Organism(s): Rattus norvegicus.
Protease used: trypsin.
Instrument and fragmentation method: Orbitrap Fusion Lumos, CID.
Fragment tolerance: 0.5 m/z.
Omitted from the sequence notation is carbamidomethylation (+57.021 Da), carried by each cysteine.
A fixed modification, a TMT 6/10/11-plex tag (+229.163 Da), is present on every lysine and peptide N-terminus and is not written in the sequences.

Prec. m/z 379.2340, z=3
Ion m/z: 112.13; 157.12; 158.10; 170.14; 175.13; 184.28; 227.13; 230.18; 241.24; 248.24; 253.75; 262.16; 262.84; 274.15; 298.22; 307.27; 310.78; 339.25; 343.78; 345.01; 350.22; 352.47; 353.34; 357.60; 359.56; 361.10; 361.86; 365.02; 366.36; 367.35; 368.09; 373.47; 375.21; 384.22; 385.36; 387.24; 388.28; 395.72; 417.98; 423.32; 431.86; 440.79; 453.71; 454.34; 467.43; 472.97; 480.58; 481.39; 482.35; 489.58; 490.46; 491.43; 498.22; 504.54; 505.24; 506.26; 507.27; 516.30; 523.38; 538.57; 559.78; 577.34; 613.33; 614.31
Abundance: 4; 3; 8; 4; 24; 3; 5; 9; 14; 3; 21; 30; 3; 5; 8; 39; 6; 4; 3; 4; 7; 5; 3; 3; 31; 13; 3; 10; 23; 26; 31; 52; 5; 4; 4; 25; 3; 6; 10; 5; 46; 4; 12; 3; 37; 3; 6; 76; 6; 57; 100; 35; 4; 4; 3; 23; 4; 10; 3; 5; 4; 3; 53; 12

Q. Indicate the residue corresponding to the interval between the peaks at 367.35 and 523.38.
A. Between the peaks lies a gap of 156.03, matching arginine (R), for which the residue mass is 156.10.

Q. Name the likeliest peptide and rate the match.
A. HRPELVR (confidence 0.99)

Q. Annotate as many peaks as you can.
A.
- 157.12: y_1-H2O
- 158.10: y_1-NH3
- 175.13: y_1
- 262.16: b_2++
- 274.15: y_2
- 298.22: y_5-H2O++
- 307.27: y_5++
- 339.25: a_1
- 366.36: b_4-H2O++
- 367.35: b_1
- 373.47: precursor-H2O+++
- 375.21: b_4++
- 387.24: y_3
- 388.28: y_3 M+1
- 431.86: b_5++
- 481.39: b_6++
- 506.26: b_2-NH3
- 507.27: b_2-NH3 M+1
- 516.30: y_4
- 523.38: b_2
- 613.33: y_5
- 614.31: y_5 M+1

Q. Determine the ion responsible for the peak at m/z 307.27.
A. mz=307.27; ion=y_5++; description=the last 5 residues (PELVR), charge 2+